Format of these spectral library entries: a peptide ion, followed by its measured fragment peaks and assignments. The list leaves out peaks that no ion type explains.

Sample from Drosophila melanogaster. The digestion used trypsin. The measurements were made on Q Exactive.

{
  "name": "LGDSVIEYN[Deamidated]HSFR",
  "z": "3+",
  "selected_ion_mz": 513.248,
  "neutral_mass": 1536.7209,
  "peaks": {"546.278": [100.0, "y4"], "953.413": [86.4, "y7"], "1066.488": [83.3, "y8"], "661.307": [69.0, "y5"], "136.076": [60.8, "Y immonium"], "824.365": [41.6, "y6"], "409.220": [38.6, "y3"], "175.119": [29.8, "y1"], "171.113": [22.0, "b2"], "260.087": [18.2, "int. GDS"], "120.081": [15.4, "F immonium"], "143.118": [14.8, "a2"], "243.133": [14.6, "int. IE"], "215.139": [13.3, "int. IE-28"], "110.071": [12.7, "H immonium"], "242.077": [9.4, "int. GDS-18"]}
}
Chance of being right: 99%

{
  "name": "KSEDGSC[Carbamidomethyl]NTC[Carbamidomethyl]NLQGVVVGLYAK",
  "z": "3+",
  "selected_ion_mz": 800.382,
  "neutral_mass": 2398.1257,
  "peaks": {"905.545": [100.0, "y9"], "749.456": [56.8, "y7"], "1366.532": [49.3, "b12"], "1033.604": [47.1, "y10"], "551.318": [39.3, "y5"], "650.388": [38.9, "y6"], "979.382": [37.8, "b9"], "1016.581": [26.0, "y10-17"], "129.102": [23.6, "y1-18"], "1253.434": [21.8, "b11"], "381.212": [21.1, "y3"], "961.364": [13.4, "b9-18"], "878.327": [13.1, "b8"], "848.525": [11.9, "y8"], "218.150": [11.3, "y2"], "275.081": [11.2, "int. C[Carbamidomethyl]N"], "460.204": [10.7, "b4"], "764.285": [9.8, "b7"], "618.718": [9.6, "b11-17^2+"], "133.043": [9.6, "C(cam) immonium"], "136.076": [9.3, "Y immonium"], "147.112": [8.3, "y1"], "776.303": [8.1, "b14^2+"], "256.165": [7.4, "int. GVV"], "101.071": [7.0, "Q immonium"], "1146.683": [6.2, "y11"], "675.263": [6.1, "b12-17^2+"], "494.297": [5.5, "y4"], "604.249": [5.4, "b6"], "270.181": [5.3, "int. VGL"], "228.134": [5.0, "int. NL"], "376.127": [4.7, "int. C[Carbamidomethyl]NT"], "1139.404": [4.1, "b10"], "388.164": [4.0, "int. C[Carbamidomethyl]NL"], "1260.732": [3.7, "y12"], "586.243": [3.3, "b6-18"], "746.278": [3.1, "b7-18"], "345.178": [2.9, "b3"], "285.154": [2.6, "int. QGV"], "739.286": [2.4, "b13-17^2+"], "405.211": [2.1, "int. GLYA"], "157.097": [2.0, "int. GV"], "618.222": [1.9, "b11-18^2+"], "561.690": [1.9, "b10-17^2+"], "517.226": [1.8, "b5"], "334.177": [1.8, "int. GLY"], "201.124": [1.8, "y2-17"], "262.087": [1.6, "int. TC[Carbamidomethyl]"], "242.151": [1.6, "int. LQ"], "433.244": [1.5, "int. VGLY"], "171.149": [1.5, "int. VV-28"], "199.144": [1.5, "int. VV"], "217.081": [1.3, "int. SE"], "102.055": [1.2, "E immonium"], "186.088": [1.2, "int. QG"], "508.800": [1.1, "y10-17^2+"]}
}
Chance of being right: 99%